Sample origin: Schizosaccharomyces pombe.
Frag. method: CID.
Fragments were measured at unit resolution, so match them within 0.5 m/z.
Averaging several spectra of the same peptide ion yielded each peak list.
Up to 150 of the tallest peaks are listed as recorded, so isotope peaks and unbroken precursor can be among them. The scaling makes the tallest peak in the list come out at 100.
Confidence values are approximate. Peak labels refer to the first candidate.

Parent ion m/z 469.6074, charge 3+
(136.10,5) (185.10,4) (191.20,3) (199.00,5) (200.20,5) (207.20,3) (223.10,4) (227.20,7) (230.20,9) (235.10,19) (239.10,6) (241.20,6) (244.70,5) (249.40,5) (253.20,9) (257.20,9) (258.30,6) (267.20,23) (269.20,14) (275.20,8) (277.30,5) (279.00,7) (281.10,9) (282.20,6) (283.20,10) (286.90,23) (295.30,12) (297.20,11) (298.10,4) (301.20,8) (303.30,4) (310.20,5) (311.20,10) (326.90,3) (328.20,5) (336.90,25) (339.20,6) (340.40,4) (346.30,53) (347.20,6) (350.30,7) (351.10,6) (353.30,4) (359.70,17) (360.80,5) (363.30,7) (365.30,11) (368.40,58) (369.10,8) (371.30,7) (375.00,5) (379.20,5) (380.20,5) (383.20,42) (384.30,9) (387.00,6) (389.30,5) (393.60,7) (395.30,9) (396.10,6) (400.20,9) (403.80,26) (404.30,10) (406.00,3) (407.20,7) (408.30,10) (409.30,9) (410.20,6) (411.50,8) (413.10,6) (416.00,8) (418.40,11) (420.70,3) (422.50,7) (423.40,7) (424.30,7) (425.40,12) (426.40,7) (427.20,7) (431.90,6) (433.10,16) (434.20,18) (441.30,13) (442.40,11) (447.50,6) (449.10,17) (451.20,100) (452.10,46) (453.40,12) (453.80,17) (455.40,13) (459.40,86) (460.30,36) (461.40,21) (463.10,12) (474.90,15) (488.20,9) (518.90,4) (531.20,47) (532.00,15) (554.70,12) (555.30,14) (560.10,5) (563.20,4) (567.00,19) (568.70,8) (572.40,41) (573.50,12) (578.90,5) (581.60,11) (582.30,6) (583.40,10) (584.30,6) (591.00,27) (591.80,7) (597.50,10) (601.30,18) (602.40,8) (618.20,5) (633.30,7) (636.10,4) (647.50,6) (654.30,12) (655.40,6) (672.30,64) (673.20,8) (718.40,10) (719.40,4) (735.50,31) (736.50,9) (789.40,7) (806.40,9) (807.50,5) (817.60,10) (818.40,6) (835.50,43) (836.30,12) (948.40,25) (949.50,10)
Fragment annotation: {"136.10": "Imm-Y", "227.20": "b2", "257.20": "y2-H2O", "275.20": "y2", "286.90": "y5++", "336.90": "b6++", "346.30": "y3", "368.40": "y6++", "403.80": "y7++", "418.40": "b7++", "441.30": "y4-H2O", "459.40": "y4", "474.90": "b8++", "488.20": "b4", "531.20": "b9++", "567.00": "b10++", "572.40": "y5", "573.50": "y5 isotope", "583.40": "b5-H2O", "591.00": "y10++", "601.30": "b5", "602.40": "b5 isotope", "672.30": "b6", "673.20": "b6 isotope", "735.50": "y6", "736.50": "y6 isotope", "806.40": "y7", "807.50": "y7 isotope", "835.50": "b7"}
Top hit: IIC(cam)TLAYILAQK
Chance of being right: 0.99
Chemical formula: C65H111N15O17S
Backbone bonds with an ion: 8 of 11
Taxon: Schizosaccharomyces pombe
Stretches of unproven order: C3-T4, Q11-K12